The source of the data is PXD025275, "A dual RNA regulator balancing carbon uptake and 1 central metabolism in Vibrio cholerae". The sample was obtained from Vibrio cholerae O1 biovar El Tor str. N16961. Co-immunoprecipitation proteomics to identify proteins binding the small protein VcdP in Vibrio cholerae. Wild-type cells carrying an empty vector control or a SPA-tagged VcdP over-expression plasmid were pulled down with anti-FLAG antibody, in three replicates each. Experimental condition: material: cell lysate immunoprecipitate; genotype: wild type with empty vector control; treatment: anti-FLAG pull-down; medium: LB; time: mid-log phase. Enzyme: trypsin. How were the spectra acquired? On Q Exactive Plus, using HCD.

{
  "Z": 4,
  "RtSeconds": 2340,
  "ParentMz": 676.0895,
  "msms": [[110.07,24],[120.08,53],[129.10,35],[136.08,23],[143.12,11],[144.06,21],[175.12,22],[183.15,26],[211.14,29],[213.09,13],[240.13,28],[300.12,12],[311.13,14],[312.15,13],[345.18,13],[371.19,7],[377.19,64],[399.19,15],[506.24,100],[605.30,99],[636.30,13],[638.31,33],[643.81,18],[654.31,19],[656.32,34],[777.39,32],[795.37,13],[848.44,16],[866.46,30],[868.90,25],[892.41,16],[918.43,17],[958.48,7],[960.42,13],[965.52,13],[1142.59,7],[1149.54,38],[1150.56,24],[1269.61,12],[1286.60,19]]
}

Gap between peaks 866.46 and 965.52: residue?
A gap of 99.06 fits valine (V), residue mass 99.07.

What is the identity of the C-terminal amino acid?
Arginine (R).

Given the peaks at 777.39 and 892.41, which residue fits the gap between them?
Gap: 115.02 | Match: aspartate (D) | Residue mass: 115.03

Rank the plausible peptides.
EKSPDVPIVFMTAHGSIDTAVEAMR (0.99)

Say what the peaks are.
110.07 [imm(H)] | 120.08 [imm(F)] | 175.12 [y1] | 183.15 [int. PI-CO] | 211.14 [int. PI] | 213.09 [int. PD] | 240.13 [b2-H2O] | 300.12 [int. SPD] | 312.15 [int. PDV] | 345.18 [b3] | 371.19 [int. AVEA] | 377.19 [y3] | 399.19 [int. SPDV] | 506.24 [y4] | 605.30 [y5] | 638.31 [b6-H2O] | 643.81 [y12++] | 656.32 [b6] | 777.39 [y7] | 795.37 [y15++] | 848.44 [b8-H2O] | 866.46 [b8] | 868.90 [y16++] | 892.41 [y8] | 918.43 [y17++] | 965.52 [b9] | 1149.54 [y11] | 1286.60 [y12]

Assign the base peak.
m/z 506.24 is y4: the last 4 residues (EAMR), charge 1+.